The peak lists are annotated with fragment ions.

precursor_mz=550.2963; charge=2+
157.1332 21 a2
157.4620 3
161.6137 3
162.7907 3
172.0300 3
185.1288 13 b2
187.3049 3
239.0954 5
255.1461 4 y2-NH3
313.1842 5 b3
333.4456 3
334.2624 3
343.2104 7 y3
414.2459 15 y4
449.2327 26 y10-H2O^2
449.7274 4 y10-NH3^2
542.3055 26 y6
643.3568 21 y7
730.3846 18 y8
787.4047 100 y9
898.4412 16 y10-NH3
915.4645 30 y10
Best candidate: ALQGSTGAAAPR (confidence 0.99)
Modified residues: none; Formula: C45H78N16O16; Theoretical neutral mass: 1098.5782 Da; Measured neutral mass: 1098.578 Da; Stretches of unproven order: A1-L2, G7-A8, A10-R12

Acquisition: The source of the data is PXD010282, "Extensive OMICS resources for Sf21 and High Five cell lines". The study's record names Spodoptera frugiperda and Trichoplusia ni. The sample: strain: High Five; material: cells; extract: tryptic peptides, high pH reversed-phase prefractionated; method: MaxQuant Andromeda peak list, HCD FTMS. The peptides result from digestion with trypsin. Fragment peaks have been charge-reduced to 1+ wherever their charge could be determined.